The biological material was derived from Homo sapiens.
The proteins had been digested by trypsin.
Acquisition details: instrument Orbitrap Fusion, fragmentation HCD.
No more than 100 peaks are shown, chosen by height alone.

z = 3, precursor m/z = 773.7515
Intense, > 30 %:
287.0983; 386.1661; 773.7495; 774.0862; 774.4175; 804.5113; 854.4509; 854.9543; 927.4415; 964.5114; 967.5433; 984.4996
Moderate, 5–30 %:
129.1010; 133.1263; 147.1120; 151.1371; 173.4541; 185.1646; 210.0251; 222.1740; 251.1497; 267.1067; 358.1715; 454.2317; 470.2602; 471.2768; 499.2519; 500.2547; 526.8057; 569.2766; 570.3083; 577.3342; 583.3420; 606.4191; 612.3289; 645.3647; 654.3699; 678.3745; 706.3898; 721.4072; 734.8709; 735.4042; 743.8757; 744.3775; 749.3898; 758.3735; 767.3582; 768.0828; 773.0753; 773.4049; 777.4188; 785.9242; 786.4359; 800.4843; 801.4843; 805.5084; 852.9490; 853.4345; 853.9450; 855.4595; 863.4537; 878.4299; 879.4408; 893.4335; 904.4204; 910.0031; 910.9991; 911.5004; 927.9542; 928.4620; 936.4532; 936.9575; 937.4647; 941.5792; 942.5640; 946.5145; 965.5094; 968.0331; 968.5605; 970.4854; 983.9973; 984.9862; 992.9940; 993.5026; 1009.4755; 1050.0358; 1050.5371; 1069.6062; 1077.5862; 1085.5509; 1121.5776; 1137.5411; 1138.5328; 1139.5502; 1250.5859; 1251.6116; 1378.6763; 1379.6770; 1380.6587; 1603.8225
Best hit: DGNVLLHEMQIQHPTASLIAK(+4) (confidence 0.75) / DGNVLLHEMQIQHPTASIIAK(+4) (confidence 0.25)
The sequence fits with Ile and with Leu.
What each peak is (top candidate):
  804.51 y(8)+
  773.75 precursor+++
  774.09 precursor+++ isotope
  287.10 b(3)+
  854.45 y(15)++
  386.17 b(4)+
  774.42 precursor+++ 2nd isotope
  967.54 y(17)++
  927.44 b(17)-H2O++
  854.95 y(15)++ isotope
  984.50 b(18)-NH3++
  499.25 b(5)+
  941.58 y(9)+
  1137.54 b(10)+
  1378.68 b(12)+
  805.51 y(8)+ isotope
  222.17 y(2)+
  936.96 b(17)++ isotope
  911.00 y(16)++
  911.50 y(16)++ isotope
  937.46 b(17)++ 2nd isotope
  984.00 b(18)-H2O++
  151.14 y(1)+
  785.92 y(14)++
  992.99 b(18)++
  1379.68 b(12)+ isotope
  470.26 int(PTASL)
  358.17 a(4)+
  936.45 b(17)++
  993.50 b(18)++ isotope
  855.46 y(15)++ 2nd isotope
  878.43 b(8)+
  721.41 y(13)++
  1009.48 b(9)+
  758.37 b(13)++
  749.39 b(7)+
  768.08 precursor-NH3+++
  583.34 y(11)-NH3++
  133.13 y(1)-H2O+
  251.15 int(LH)
  267.11 int(HE)
  500.25 b(5)+ isotope
  606.42 y(6)+
  735.40 y(20)+++
  612.33 b(6)+
  777.42 y(14)-NH3++
  569.28 b(10)++
  526.81 y(10)-NH3++
  879.44 b(8)+ isotope